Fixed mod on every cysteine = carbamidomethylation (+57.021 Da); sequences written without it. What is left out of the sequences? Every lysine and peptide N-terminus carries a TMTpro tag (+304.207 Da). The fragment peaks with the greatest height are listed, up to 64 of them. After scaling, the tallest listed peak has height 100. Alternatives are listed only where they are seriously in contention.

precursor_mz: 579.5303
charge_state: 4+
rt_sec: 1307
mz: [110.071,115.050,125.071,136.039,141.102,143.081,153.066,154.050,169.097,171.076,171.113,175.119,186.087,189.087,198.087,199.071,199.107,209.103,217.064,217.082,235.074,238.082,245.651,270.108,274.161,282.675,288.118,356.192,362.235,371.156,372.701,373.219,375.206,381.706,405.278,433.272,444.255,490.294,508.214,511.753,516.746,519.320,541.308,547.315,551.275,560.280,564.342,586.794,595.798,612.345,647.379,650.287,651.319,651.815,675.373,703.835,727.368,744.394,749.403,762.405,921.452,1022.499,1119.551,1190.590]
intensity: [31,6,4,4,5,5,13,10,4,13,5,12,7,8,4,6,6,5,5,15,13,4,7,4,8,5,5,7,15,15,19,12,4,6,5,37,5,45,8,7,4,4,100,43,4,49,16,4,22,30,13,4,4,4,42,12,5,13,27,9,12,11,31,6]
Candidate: GAGGQSM[Oxidation]SEAPTGDHAPAPTR
Posterior probability: 0.99
Could also be: n/a
PTMs: oxidation on M7
Calculated mass: 2314.0933 Da
Precursor error: -0.5 ppm
Bond coverage: 17 of 20
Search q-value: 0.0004
Protein: Latent-transforming growth factor beta-binding protein 2 (LTBP2, Q14767)
Marked peaks:
m/z 110.071: H immonium
m/z 115.050: int GG
m/z 141.102: int AP-CO
m/z 169.097: int AP
m/z 171.113: int PT-CO
m/z 175.119: y1
m/z 186.087: int GQ
m/z 189.087: int SE-CO
m/z 199.071: int SE-H2O
m/z 199.107: int PT
m/z 209.103: int HA
m/z 217.064: int SM[Oxidation]-H2O
m/z 217.082: int SE
m/z 235.074: int SM[Oxidation]
m/z 270.108: int SEA-H2O
m/z 288.118: int SEA
m/z 356.192: y3-NH3
m/z 362.235: b1
m/z 371.156: int PTGD
m/z 373.219: y3
m/z 375.206: y7²⁺
m/z 405.278: a2
m/z 433.272: b2
m/z 444.255: y4
m/z 490.294: b3
m/z 508.214: int PTGDH
m/z 511.753: y10²⁺
m/z 519.320: a4
m/z 541.308: y5
m/z 547.315: b4
m/z 551.275: y11-H2O²⁺
m/z 560.280: y11²⁺
m/z 586.794: y12-H2O²⁺
m/z 595.798: y12²⁺
m/z 612.345: y6
m/z 647.379: a5
m/z 651.319: y13-H2O²⁺
m/z 651.815: y13-H2O²⁺ M+1
m/z 675.373: b5
m/z 703.835: y14²⁺
m/z 744.394: b6-H2O
m/z 749.403: y7
m/z 762.405: b6
m/z 921.452: y9
m/z 1022.499: y10
m/z 1119.551: y11
m/z 1190.590: y12

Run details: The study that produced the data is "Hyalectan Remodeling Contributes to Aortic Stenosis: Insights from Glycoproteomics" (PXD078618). Organism(s): Homo sapiens. The sample: material: aortic valve leaflet; extract: guanidine HCl extract, glycopeptide enriched (HILIC-Z); multiplexed groups: control valve, noncalcified and calcified regions of diseased valve, pooled reference. Digestion enzyme: trypsin. Fragmentation by HCD; spectra measured on Orbitrap Ascend.